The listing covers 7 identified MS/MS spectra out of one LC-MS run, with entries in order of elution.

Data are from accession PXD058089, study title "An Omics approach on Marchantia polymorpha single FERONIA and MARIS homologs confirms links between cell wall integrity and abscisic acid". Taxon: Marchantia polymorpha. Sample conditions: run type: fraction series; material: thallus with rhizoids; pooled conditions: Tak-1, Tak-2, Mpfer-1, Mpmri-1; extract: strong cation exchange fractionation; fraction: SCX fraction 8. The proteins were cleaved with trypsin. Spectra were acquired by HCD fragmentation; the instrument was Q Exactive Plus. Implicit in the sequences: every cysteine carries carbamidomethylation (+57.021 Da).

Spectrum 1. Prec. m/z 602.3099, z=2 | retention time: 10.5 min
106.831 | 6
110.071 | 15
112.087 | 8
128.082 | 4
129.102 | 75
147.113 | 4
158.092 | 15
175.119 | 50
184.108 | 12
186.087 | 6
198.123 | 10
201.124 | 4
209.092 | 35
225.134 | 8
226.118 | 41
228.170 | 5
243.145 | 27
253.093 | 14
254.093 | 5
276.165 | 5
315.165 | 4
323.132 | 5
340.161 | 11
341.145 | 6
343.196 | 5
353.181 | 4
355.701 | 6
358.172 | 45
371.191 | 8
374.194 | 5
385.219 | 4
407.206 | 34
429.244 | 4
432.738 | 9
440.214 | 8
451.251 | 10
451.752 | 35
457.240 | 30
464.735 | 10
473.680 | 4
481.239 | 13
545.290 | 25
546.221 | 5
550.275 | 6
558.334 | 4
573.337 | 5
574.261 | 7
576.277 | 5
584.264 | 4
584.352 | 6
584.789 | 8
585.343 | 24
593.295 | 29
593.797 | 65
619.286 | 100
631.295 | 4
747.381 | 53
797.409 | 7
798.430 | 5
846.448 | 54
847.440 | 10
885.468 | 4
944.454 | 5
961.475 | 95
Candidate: NKDVKPDMTR
Reliability: confident, 99%
Alternatives: none close
Chemical formula: C49H86N16O17S
Calculated mass: 1202.6078 Da
Share of listed intensity explained: 64%
Bond coverage: 8 of 9
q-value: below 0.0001
Stretches of unproven order: P6-D7
Peak assignments: 175.119 -> y(1), 276.165 -> y(2), 407.206 -> y(3), 619.286 -> y(5), 747.381 -> y(6), 374.194 -> y(6)++, 846.448 -> y(7), 961.475 -> y(8), 481.239 -> y(8)++, 545.290 -> y(9)++, 243.145 -> b(2), 358.172 -> b(3), 457.240 -> b(4), 797.409 -> b(7), 464.735 -> b(8)++, 158.092 -> y(1)-NH3, 944.454 -> y(8)-NH3, 225.134 -> b(2)-H2O, 226.118 -> b(2)-NH3, 340.161 -> b(3)-H2O, 341.145 -> b(3)-NH3, 440.214 -> b(4)-NH3, 429.244 -> a(4), 593.797 -> p-NH3++, 228.170 -> internal VK, 343.196 -> internal KDV, 112.087 -> imm. R-NH3

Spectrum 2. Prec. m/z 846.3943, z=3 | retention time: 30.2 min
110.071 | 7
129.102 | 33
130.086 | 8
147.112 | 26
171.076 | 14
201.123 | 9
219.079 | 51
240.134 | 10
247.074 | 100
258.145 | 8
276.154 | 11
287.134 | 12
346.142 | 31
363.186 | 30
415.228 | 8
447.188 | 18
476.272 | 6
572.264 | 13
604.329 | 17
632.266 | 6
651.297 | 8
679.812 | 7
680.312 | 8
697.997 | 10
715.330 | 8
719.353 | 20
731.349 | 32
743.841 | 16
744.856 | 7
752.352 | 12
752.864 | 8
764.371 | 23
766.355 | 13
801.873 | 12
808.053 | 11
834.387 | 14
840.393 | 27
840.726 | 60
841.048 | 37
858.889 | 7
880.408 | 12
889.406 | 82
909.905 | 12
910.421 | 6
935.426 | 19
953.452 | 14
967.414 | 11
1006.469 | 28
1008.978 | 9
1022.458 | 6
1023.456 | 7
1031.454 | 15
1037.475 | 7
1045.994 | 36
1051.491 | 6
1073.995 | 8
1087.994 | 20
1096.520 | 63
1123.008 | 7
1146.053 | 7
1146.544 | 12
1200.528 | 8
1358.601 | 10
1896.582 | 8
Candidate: DMVTGQKPGHGAGTGHATDDQISEK
Reliability: confident, 99%
Alternatives: none close
Chemical formula: C103H165N33O40S
Calculated mass: 2536.1612 Da
Share of listed intensity explained: 87%
Bond coverage: 20 of 24
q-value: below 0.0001
Stretches of unproven order: G5-Q6, P8-H10, T14-G15
Peak assignments: 147.112 -> y(1), 276.154 -> y(2), 363.186 -> y(3), 476.272 -> y(4), 604.329 -> y(5), 719.353 -> y(6), 834.387 -> y(7), 935.426 -> y(8), 1006.469 -> y(9), 572.264 -> y(10)++, 651.297 -> y(12)++, 1358.601 -> y(13), 679.812 -> y(13)++, 715.330 -> y(14)++, 743.841 -> y(15)++, 889.406 -> y(18)++, 953.452 -> y(19)++, 1045.994 -> y(21)++, 1096.520 -> y(22)++, 731.349 -> y(22)+++, 1146.053 -> y(23)++, 764.371 -> y(23)+++, 808.053 -> y(24)+++, 247.074 -> b(2), 346.142 -> b(3), 447.188 -> b(4), 632.266 -> b(6), 1051.491 -> b(10), 766.355 -> b(16)++, 801.873 -> b(17)++, 909.905 -> b(19)++, 967.414 -> b(20)++, 1031.454 -> b(21)++, 1087.994 -> b(22)++, 129.102 -> y(1)-H2O, 130.086 -> y(1)-NH3, 258.145 -> y(2)-H2O, 880.408 -> y(18)-H2O++, 1008.978 -> y(20)-NH3++, 1037.475 -> y(21)-NH3++, 1022.458 -> b(21)-H2O++, 1123.008 -> b(23)-NH3++, 219.079 -> a(2), 840.393 -> p-H2O+++, 840.726 -> p-NH3+++, 201.123 -> internal VT, 287.134 -> internal TGQ, 415.228 -> internal TGQK, 110.071 -> imm. H, 680.312 -> y(13)++ iso1

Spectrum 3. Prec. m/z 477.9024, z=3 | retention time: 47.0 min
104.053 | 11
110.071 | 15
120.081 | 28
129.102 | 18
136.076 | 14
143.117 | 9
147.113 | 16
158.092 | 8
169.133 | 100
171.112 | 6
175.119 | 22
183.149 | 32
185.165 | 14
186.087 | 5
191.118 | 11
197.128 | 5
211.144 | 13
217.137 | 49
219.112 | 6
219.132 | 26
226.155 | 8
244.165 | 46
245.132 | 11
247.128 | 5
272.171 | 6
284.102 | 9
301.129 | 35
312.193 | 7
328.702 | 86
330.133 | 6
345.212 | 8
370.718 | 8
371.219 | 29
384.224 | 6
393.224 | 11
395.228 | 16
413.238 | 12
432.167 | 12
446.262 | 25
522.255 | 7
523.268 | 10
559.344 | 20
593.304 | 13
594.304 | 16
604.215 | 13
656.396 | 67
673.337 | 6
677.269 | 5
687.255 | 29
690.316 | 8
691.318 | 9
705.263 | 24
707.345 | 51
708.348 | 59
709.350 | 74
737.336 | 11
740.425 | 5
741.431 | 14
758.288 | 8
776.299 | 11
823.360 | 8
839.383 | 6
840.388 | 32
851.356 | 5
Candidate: YHMGDTAPITTPK
Reliability: confident, 99%
Alternatives: none close
Chemical formula: C63H98N16O20S
Calculated mass: 1430.6864 Da
Share of listed intensity explained: 39%
Bond coverage: 10 of 12
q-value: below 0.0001
Stretches of unproven order: Y1-H2, G4-D5
Peak assignments: 147.113 -> y(1), 244.165 -> y(2), 345.212 -> y(3), 446.262 -> y(4), 559.344 -> y(5), 656.396 -> y(6), 328.702 -> y(6)++, 301.129 -> b(2), 432.167 -> b(3), 604.215 -> b(5), 705.263 -> b(6), 776.299 -> b(7), 129.102 -> y(1)-H2O, 226.155 -> y(2)-H2O, 687.255 -> b(6)-H2O, 758.288 -> b(7)-H2O, 677.269 -> a(6), 312.193 -> internal PIT, 413.238 -> internal PITT, 104.053 -> imm. M, 110.071 -> imm. H, 136.076 -> imm. Y

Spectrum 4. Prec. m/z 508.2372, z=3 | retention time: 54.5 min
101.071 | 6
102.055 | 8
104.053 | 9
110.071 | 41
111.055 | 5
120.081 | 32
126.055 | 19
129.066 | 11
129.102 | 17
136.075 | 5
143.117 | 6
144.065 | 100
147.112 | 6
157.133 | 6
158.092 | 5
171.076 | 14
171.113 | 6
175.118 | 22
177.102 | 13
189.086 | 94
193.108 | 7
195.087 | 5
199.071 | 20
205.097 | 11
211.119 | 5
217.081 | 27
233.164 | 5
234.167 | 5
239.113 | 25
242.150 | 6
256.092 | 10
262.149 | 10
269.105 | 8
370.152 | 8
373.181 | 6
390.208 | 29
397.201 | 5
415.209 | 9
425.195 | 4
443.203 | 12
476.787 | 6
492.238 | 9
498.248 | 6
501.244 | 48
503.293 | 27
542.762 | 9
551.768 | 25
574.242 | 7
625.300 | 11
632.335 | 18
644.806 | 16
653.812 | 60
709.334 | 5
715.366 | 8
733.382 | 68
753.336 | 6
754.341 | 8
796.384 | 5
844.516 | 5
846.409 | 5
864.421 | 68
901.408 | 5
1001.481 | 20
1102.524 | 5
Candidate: DTGFTHMTEIQSR
Reliability: confident, 99%
Alternatives: none close
Chemical formula: C63H99N19O23S
Calculated mass: 1521.6882 Da
Share of listed intensity explained: 74%
Bond coverage: 11 of 12
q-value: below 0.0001
Stretches of unproven order: D1-T2
Peak assignments: 175.118 -> y(1), 262.149 -> y(2), 390.208 -> y(3), 503.293 -> y(4), 632.335 -> y(5), 733.382 -> y(6), 864.421 -> y(7), 1001.481 -> y(8), 501.244 -> y(8)++, 1102.524 -> y(9), 551.768 -> y(9)++, 625.300 -> y(10)++, 653.812 -> y(11)++, 217.081 -> b(2), 158.092 -> y(1)-NH3, 373.181 -> y(3)-NH3, 715.366 -> y(6)-H2O, 846.409 -> y(7)-H2O, 492.238 -> y(8)-H2O++, 542.762 -> y(9)-H2O++, 644.806 -> y(11)-H2O++, 199.071 -> b(2)-H2O, 256.092 -> b(3)-H2O, 189.086 -> a(2), 177.102 -> internal GF-CO, 205.097 -> internal GF, 211.119 -> internal TH-CO, 239.113 -> internal TH, 242.150 -> internal IQ, 269.105 -> internal HM, 370.152 -> internal THM, 443.203 -> internal GFTH, 101.071 -> imm. Q, 102.055 -> imm. E, 104.053 -> imm. M, 110.071 -> imm. H, 120.081 -> imm. F

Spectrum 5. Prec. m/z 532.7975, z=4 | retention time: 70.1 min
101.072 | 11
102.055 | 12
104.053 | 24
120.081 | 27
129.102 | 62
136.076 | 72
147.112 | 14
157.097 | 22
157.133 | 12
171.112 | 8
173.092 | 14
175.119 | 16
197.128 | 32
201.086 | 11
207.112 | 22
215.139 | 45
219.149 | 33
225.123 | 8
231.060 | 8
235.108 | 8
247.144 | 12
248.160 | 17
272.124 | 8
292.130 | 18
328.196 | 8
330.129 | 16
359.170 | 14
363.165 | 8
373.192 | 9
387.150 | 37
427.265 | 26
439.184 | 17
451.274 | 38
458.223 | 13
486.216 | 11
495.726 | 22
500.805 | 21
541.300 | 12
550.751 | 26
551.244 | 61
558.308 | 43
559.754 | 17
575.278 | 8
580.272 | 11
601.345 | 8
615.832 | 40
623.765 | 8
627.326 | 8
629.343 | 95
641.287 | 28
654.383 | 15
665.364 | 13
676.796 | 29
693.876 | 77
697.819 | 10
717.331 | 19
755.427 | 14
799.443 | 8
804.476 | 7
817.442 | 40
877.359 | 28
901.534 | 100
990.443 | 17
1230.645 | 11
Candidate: KQAVMAIGVDDVPSKEVLTK
Reliability: confident, 99%
Alternatives: none close
Chemical formula: C93H162N24O30S
Calculated mass: 2127.1609 Da
Share of listed intensity explained: 50%
Bond coverage: 12 of 19
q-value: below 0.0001
Stretches of unproven order: K1-A3, S14-L18
Peak assignments: 147.112 -> y(1), 248.160 -> y(2), 804.476 -> y(7), 901.534 -> y(8), 451.274 -> y(8)++, 500.805 -> y(9)++, 1230.645 -> y(11), 615.832 -> y(11)++, 665.364 -> y(12)++, 693.876 -> y(13)++, 328.196 -> b(3), 427.265 -> b(4), 558.308 -> b(5), 629.343 -> b(6), 799.443 -> b(8), 129.102 -> y(1)-H2O, 120.081 -> b(2)-H2O++, 601.345 -> a(6), 272.124 -> internal GVD, 330.129 -> internal VDD, 373.192 -> internal AVMA, 387.150 -> internal GVDD, 541.300 -> internal PSKEV, 654.383 -> internal PSKEVL, 101.072 -> imm. Q, 102.055 -> imm. E, 104.053 -> imm. M
Likely interfering peptide: ELAYQICHEFER/3 at m/z 532.25, with 175.119 -> y(1), 580.272 -> y(4), 717.331 -> y(5), 877.359 -> y(6), 990.443 -> y(7)

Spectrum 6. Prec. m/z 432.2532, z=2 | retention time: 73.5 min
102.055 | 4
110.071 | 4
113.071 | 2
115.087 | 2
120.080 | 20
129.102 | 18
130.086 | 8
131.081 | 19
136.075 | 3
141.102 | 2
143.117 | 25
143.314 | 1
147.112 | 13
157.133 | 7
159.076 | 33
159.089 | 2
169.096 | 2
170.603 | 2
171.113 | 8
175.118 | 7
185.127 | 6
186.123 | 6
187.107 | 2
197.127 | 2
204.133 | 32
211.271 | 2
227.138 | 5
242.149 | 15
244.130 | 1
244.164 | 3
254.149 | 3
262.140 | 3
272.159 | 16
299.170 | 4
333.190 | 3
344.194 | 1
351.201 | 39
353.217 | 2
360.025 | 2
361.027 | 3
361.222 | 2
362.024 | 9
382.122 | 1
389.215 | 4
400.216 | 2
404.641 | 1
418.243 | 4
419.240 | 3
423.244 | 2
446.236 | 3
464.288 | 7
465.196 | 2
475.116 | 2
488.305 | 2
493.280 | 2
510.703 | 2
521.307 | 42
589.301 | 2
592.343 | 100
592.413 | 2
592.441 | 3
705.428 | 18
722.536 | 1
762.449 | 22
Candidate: TGIAGLFGK
Reliability: confident, 99%
Alternatives: none close
Chemical formula: C40H66N10O11
Calculated mass: 862.4913 Da
Share of listed intensity explained: 84%
Bond coverage: 8 of 8
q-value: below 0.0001
Stretches of unproven order: none
Peak assignments: 147.112 -> y(1), 204.133 -> y(2), 351.201 -> y(3), 464.288 -> y(4), 521.307 -> y(5), 592.343 -> y(6), 705.428 -> y(7), 353.217 -> y(7)++, 762.449 -> y(8), 159.076 -> b(2), 272.159 -> b(3), 400.216 -> b(5), 129.102 -> y(1)-H2O, 130.086 -> y(1)-NH3, 186.123 -> y(2)-H2O, 187.107 -> y(2)-NH3, 333.190 -> y(3)-H2O, 254.149 -> b(3)-H2O, 131.081 -> a(2), 244.164 -> a(3), 423.244 -> p-H2O++, 143.117 -> internal GI-CO, 157.133 -> internal IA-CO, 171.113 -> internal GI, 185.127 -> internal IA, 242.149 -> internal GIA, 299.170 -> internal GIAG, 389.215 -> internal AGLF, 120.080 -> imm. F

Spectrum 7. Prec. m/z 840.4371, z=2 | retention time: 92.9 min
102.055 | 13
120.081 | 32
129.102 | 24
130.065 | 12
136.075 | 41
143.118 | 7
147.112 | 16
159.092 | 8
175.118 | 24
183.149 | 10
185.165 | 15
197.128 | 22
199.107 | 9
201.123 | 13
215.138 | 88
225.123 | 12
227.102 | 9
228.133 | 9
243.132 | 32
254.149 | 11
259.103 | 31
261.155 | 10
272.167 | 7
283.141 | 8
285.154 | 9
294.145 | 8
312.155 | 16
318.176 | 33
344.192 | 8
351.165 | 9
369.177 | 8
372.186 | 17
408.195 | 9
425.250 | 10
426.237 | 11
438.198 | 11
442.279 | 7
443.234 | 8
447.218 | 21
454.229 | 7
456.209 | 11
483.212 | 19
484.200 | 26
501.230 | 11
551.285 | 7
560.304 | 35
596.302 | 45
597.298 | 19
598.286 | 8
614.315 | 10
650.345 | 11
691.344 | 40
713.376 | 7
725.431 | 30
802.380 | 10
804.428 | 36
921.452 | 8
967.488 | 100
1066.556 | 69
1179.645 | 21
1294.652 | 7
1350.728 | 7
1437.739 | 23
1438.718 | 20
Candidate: ELSGNLVYLMLEGNK
Reliability: confident, 99%
Alternatives: none close
Chemical formula: C74H122N18O24S
Calculated mass: 1678.8600 Da
Share of listed intensity explained: 67%
Bond coverage: 11 of 14
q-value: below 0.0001
Stretches of unproven order: E1-L2, S3-N5
Peak assignments: 147.112 -> y(1), 261.155 -> y(2), 318.176 -> y(3), 447.218 -> y(4), 560.304 -> y(5), 691.344 -> y(6), 804.428 -> y(7), 967.488 -> y(8), 1066.556 -> y(9), 1179.645 -> y(10), 1437.739 -> y(13), 243.132 -> b(2), 501.230 -> b(5), 614.315 -> b(6), 713.376 -> b(7), 129.102 -> y(1)-H2O, 225.123 -> b(2)-H2O, 312.155 -> b(3)-H2O, 369.177 -> b(4)-H2O, 484.200 -> b(5)-NH3, 596.302 -> b(6)-H2O, 102.055 -> a(1), 215.138 -> a(2), 201.123 -> internal LS, 228.133 -> internal NL, 259.103 -> internal SGN, 285.154 -> internal GNL, 372.186 -> internal LSGN, 408.195 -> internal YLM, 136.075 -> imm. Y